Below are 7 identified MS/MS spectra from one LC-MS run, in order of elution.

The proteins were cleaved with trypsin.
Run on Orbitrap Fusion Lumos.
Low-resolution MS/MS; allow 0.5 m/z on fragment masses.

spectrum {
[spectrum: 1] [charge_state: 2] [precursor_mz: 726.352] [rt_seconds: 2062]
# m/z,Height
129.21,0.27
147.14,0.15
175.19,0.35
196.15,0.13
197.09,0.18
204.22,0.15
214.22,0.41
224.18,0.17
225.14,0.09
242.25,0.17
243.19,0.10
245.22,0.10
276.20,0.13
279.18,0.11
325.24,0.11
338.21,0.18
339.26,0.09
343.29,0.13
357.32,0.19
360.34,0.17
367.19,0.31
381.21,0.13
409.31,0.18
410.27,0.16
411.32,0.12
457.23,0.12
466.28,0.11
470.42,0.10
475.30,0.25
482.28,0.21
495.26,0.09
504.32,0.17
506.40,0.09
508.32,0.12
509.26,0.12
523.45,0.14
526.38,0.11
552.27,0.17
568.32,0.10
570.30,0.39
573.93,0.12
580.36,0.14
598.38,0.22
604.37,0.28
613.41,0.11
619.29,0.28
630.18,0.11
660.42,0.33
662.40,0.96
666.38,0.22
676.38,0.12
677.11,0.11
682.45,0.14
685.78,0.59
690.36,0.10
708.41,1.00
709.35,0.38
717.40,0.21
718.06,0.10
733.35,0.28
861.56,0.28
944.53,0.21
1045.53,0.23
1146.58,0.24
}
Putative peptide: QLTTM[+15.9949]KEEHYR (confident)
Annotation:
* 175.19 = y1+
* 338.21 = y2+
* 475.30 = y3+
* 604.37 = y4+
* 733.35 = y5+
* 367.19 = y5++
* 861.56 = y6+
* 662.40 = y10++
* 242.25 = b2+
* 343.29 = b3+
* 457.23 = y3-H2O+
* 224.18 = b2-H2O+
* 325.24 = b3-H2O+
* 214.22 = a2+
* 717.40 = p-H2O++

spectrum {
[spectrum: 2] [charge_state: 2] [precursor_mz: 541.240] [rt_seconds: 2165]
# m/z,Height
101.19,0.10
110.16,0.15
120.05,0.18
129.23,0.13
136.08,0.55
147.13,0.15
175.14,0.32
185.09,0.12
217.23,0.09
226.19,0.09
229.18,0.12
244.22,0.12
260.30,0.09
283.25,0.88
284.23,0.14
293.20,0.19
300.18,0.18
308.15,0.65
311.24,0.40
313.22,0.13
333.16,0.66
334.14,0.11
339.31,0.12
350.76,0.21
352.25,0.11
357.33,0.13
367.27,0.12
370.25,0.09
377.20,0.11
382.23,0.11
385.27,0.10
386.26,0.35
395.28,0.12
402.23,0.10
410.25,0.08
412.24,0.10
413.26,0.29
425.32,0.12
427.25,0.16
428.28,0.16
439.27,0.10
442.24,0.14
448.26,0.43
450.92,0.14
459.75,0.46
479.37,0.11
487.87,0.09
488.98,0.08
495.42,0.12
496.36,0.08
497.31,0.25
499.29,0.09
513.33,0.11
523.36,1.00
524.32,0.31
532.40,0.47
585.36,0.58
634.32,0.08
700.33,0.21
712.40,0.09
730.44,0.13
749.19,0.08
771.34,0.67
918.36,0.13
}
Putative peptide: YFADHESGR (confident)
Annotation:
* 175.14 = y1+
* 448.26 = y4+
* 585.36 = y5+
* 700.33 = y6+
* 350.76 = y6++
* 771.34 = y7+
* 386.26 = y7++
* 918.36 = y8+
* 459.75 = y8++
* 311.24 = b2+
* 382.23 = b3+
* 497.31 = b4+
* 634.32 = b5+
* 293.20 = b2-H2O+
* 283.25 = a2+
* 532.40 = p-H2O++
* 110.16 = H immonium
* 120.05 = F immonium

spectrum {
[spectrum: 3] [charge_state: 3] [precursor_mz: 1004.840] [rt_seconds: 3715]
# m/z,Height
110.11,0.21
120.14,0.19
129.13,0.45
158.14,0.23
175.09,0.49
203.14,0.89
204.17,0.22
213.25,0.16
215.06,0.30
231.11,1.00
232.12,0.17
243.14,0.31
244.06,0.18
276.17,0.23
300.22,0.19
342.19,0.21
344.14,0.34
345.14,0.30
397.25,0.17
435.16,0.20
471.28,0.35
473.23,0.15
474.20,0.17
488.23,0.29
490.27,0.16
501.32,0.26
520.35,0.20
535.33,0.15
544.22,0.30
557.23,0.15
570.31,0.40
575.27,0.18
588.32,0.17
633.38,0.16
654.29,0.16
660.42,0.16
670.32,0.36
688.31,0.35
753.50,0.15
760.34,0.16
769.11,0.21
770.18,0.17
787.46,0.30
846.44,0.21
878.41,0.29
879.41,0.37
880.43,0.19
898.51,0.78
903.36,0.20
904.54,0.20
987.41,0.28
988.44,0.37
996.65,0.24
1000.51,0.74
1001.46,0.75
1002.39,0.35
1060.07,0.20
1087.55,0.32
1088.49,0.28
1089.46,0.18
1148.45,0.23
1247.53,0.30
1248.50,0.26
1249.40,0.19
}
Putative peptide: MVLETGKHPGELKDMVC[+57.0215]SPGGTTIEAVR (probable)
Annotation:
* 175.09 = y1+
* 345.14 = y3+
* 474.20 = y4+
* 688.31 = y6+
* 846.44 = y8+
* 903.36 = y9+
* 1000.51 = y10+
* 1087.55 = y11+
* 544.22 = y11++
* 1247.53 = y12+
* 231.11 = b2+
* 344.14 = b3+
* 473.23 = b4+
* 570.31 = y5-NH3+
* 670.32 = y6-H2O+
* 878.41 = b8-H2O+
* 879.41 = b8-NH3+
* 203.14 = a2+
* 110.11 = H immonium
* 880.43 = b8-NH3+ isotope
* 1088.49 = y11+ isotope
* 1248.50 = y12+ isotope

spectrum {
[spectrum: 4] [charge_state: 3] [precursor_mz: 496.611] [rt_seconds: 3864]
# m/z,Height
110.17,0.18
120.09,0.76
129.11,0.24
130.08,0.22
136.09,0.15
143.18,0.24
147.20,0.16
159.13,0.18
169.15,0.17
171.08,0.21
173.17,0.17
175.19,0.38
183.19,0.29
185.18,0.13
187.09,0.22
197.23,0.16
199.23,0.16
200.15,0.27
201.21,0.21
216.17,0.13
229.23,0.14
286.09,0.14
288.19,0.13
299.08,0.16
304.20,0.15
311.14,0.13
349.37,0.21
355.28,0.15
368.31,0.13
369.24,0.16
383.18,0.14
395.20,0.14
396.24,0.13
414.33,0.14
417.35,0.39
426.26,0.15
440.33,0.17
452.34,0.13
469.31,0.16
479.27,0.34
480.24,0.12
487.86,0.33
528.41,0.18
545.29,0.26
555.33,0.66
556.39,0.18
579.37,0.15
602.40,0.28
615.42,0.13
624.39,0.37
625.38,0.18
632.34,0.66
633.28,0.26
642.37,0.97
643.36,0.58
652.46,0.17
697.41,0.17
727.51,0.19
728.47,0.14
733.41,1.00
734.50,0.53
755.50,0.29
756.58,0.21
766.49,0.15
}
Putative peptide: KRIMLIGPSQC[+57.0215]GK (probable)
Annotation:
* 147.20 = y1+
* 579.37 = y5+
* 733.41 = y7+
* 602.40 = y11++
* 143.18 = b2++
* 642.37 = b5+
* 755.50 = b6+
* 129.11 = y1-H2O+
* 624.39 = b5-H2O+
* 625.38 = b5-H2O+ isotope
* 734.50 = y7+ isotope

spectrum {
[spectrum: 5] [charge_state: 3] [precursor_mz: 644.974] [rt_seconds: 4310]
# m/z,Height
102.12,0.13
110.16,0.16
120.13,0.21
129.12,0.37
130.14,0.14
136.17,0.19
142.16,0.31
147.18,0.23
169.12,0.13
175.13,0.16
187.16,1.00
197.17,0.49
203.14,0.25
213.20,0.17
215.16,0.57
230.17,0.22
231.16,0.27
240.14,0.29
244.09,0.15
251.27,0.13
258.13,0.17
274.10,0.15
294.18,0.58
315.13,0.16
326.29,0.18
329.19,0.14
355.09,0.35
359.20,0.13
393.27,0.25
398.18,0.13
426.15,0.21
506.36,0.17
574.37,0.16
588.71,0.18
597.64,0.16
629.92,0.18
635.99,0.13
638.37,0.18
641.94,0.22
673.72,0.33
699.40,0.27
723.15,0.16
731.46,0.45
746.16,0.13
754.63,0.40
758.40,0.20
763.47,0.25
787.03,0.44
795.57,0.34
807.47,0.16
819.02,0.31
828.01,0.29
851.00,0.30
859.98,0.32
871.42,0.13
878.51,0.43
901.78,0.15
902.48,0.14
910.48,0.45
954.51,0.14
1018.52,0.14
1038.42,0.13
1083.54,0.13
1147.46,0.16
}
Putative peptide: ITEQDAQEM[+15.9949]IDHLVM[+15.9949]K (confident)
Annotation:
* 147.18 = y1+
* 294.18 = y2+
* 393.27 = y3+
* 506.36 = y4+
* 758.40 = y6+
* 871.42 = y7+
* 1018.52 = y8+
* 1147.46 = y9+
* 574.37 = y9++
* 638.37 = y10++
* 426.15 = y10+++
* 673.72 = y11++
* 731.46 = y12++
* 795.57 = y13++
* 859.98 = y14++
* 910.48 = y15++
* 215.16 = b2+
* 588.71 = b10++
* 129.12 = y1-H2O+
* 326.29 = b3-H2O+
* 187.16 = a2+
* 197.17 = b2-H2O+ or y3++
* 110.16 = H immonium

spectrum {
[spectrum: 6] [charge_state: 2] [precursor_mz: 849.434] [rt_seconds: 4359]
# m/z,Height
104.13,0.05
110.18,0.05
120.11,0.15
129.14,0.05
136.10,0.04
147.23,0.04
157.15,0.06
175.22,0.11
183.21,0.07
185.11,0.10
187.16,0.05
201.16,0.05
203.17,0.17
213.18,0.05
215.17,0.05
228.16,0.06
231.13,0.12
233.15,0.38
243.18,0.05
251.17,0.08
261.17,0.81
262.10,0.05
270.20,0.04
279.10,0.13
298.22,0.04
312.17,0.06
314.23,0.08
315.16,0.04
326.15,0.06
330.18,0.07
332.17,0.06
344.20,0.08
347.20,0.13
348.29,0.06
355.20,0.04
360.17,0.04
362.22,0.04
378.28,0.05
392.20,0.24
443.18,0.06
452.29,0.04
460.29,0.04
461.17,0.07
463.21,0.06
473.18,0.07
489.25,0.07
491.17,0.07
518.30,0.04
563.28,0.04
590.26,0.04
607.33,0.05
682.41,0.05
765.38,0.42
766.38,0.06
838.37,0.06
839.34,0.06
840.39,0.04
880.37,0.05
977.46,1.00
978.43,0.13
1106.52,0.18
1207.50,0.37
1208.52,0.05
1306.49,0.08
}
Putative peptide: IFMVTEPDGTFITAR (confident)
Annotation:
* 175.22 = y1+
* 347.20 = y3+
* 460.29 = y4+
* 607.33 = y5+
* 765.38 = y7+
* 880.37 = y8+
* 977.46 = y9+
* 489.25 = y9++
* 1106.52 = y10+
* 1207.50 = y11+
* 1306.49 = y12+
* 261.17 = b2+
* 392.20 = b3+
* 491.17 = b4+
* 157.15 = y1-H2O+
* 228.16 = y2-H2O+
* 330.18 = y3-NH3+
* 443.18 = y4-NH3+
* 590.26 = y5-NH3+
* 243.18 = b2-H2O+
* 473.18 = b4-H2O+
* 233.15 = a2+
* 463.21 = a4+
* 104.13 = M immonium
* 120.11 = F immonium
* 766.38 = y7+ isotope
* 978.43 = y9+ isotope
* 1208.52 = y11+ isotope

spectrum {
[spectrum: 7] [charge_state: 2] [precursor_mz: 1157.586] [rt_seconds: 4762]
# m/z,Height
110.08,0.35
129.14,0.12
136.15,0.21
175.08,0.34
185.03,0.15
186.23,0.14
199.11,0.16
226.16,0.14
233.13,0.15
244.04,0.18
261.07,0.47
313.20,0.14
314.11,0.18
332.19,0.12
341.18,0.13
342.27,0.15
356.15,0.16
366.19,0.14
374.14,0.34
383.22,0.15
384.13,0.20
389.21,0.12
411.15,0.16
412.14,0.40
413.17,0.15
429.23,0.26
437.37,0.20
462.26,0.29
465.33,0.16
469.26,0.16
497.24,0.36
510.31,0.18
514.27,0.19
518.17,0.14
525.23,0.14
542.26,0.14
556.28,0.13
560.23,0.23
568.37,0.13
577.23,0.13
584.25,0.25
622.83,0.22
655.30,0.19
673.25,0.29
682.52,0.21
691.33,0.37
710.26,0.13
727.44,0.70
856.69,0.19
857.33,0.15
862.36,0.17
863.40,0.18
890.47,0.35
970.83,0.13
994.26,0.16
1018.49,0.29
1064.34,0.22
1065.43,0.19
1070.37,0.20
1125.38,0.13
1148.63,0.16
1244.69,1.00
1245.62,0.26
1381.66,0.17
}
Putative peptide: EMLLDAMEHPEKYPQLTIR (confident)
Annotation:
* 175.08 = y1+
* 389.21 = y3+
* 727.44 = y6+
* 890.47 = y7+
* 1018.49 = y8+
* 1244.69 = y10+
* 622.83 = y10++
* 1381.66 = y11+
* 691.33 = y11++
* 261.07 = b2+
* 374.14 = b3+
* 673.25 = b6+
* 1070.37 = b9+
* 356.15 = b3-H2O+
* 469.26 = b4-H2O+
* 584.25 = b5-H2O+
* 655.30 = b6-H2O+
* 233.13 = a2+
* 1148.63 = p-H2O++
* 110.08 = H immonium
* 136.15 = Y immonium
* 1245.62 = y10+ isotope